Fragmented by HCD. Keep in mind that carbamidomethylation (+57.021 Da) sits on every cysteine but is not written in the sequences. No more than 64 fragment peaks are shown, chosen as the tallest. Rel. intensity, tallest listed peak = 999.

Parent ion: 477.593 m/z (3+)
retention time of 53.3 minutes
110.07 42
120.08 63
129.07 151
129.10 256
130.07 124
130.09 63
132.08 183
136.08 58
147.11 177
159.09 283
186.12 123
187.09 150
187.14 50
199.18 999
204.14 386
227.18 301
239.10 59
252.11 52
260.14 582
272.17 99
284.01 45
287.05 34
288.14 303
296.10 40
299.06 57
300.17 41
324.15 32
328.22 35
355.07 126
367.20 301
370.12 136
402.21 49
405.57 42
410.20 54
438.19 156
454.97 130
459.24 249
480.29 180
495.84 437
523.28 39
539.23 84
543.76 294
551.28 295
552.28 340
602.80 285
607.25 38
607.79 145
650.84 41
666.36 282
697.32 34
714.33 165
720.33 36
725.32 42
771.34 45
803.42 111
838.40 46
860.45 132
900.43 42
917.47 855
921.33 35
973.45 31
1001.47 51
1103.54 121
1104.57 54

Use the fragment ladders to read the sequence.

The precursor is at m/z 477.593, its charge is 3+, and its neutral mass is 1429.757 Da.

y series, reading in from the C-terminus, initial value water plus a proton (19.018):
y1 147.11: +128.09 = K
y2 204.14: +57.03 = G
y3 367.20: +163.06 = Y
y4 480.29: +113.09 = L/I
y5 666.36: +186.07 = W
y6 803.42: +137.06 = H
y7 860.45: +57.03 = G
y8 917.47: +57.02 = G
y9 1103.54: +186.07 = W
From: last y ion; to: whole peptide (MH+); difference: 327.22 = a gap (residues unknown)

b ladder (N-terminus first), start = proton (1.007):
b2 227.18: +226.17 = a mass that would fit L/I + L/I
b3 328.22: +101.04 = T

Partial sequence: {226.17}TWGGHWLYGK. I and L are not distinguished.

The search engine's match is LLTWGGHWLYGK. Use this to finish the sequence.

LL weighs 226.168, for the gap of 226.17.
Total: 1429.751 Da calculated, 1429.757 Da from the precursor.

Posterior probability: 99%
Assigned peaks:
ion	m/z
y1+	147.11
y2+	204.14
y3+	367.20
y4+	480.29
y5+	666.36
y6+	803.42
y6++	402.21
y7+	860.45
y8+	917.47
y8++	459.24
y9+	1103.54
y9++	552.28
y10++	602.80
b2+	227.18
b3+	328.22
y1-H2O+	129.10
y1-NH3+	130.09
y2-H2O+	186.12
y9-NH3++	543.76
a2+	199.18
internal GGH	252.11
internal TW-CO	260.14
internal TW	288.14
internal WL	300.17
internal HW	324.15
internal WGGH	438.19
imm H	110.07
imm Y	136.08
imm W	159.09